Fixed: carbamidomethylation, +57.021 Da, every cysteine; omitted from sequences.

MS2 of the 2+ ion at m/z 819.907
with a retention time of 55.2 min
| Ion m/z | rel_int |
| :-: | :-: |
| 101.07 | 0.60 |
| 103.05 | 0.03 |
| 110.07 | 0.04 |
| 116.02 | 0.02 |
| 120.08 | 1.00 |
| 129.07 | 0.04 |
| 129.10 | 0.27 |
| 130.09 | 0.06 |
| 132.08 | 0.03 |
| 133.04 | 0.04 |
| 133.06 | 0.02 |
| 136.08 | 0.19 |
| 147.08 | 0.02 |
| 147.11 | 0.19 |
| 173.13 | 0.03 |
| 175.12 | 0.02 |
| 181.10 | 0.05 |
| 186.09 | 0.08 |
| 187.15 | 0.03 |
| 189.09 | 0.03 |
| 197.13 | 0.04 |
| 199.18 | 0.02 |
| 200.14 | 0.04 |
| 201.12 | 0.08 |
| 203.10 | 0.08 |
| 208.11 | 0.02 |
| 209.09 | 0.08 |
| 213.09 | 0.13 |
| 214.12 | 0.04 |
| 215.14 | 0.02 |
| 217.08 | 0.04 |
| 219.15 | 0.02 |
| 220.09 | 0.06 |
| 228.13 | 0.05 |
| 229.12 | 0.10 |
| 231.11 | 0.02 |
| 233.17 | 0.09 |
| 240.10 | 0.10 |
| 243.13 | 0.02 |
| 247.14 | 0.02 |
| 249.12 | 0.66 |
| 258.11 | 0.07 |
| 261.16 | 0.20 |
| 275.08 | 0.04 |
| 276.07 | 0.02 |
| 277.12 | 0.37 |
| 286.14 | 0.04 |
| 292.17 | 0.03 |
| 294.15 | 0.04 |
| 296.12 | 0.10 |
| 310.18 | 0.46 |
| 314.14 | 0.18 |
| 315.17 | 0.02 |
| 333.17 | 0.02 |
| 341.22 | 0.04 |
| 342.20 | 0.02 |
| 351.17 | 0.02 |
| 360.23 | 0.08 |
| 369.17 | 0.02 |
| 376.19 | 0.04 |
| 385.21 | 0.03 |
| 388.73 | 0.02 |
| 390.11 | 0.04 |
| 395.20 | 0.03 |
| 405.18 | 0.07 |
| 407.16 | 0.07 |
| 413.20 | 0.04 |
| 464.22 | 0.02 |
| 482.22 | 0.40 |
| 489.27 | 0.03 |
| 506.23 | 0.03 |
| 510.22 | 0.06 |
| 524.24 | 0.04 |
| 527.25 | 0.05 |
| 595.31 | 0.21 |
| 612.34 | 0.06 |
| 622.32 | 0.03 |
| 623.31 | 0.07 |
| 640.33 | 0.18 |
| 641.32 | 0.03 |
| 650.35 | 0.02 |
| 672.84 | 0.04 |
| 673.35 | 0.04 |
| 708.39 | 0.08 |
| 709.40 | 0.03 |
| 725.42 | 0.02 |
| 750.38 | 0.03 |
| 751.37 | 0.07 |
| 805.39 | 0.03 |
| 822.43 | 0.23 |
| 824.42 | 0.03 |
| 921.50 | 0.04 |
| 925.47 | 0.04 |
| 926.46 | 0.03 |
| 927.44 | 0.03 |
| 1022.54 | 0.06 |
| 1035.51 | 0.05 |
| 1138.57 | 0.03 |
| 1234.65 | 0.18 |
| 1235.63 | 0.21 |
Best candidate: FEQPDTVNLIGDYK
Chance of being right: 99%
Lower-ranked matches: none found
Mods: none
Monoisotopic mass: 1637.7937 Da
Share of listed intensity explained: 64%
Bonds covered: 10 of 13
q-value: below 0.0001
Neutral mass: 1637.799 Da
Fragment matches: 120.08: immonium F, 129.10: y1-H2O, 130.09: y1-NH3, 136.08: immonium Y, 147.11: y1, 173.13: int TV-CO, 189.09: int DT-CO, 200.14: int NL-CO, 201.12: int TV, 213.09: int PD, 214.12: int VN, 217.08: int DT, 228.13: int NL, 240.10: int EQ-H2O, 249.12: a2, 258.11: int EQ, 277.12: b2, 286.14: int IGD, 292.17: y2-H2O, 296.12: int PDT-H2O, 310.18: y2, 314.14: int PDT, 315.17: int TVN, 341.22: int NLI, 405.18: b3, 413.20: int PDTV, 464.22: y4-H2O, 482.22: y4, 527.25: int PDTVN, 595.31: y5, 640.33: int PDTVNL, 672.84: y12-H2O^2+, 673.35: y12-NH3^2+, 708.39: y6, 805.39: y7-NH3, 822.43: y7, 921.50: y8, 1022.54: y9, 1234.65: y11

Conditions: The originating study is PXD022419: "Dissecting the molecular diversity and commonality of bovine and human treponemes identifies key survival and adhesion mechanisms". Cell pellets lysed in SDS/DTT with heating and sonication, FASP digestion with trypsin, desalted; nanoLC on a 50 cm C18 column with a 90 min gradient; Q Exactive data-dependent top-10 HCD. Sample conditions: material: cell pellet. Protease used: trypsin. Spectra were acquired on Q Exactive.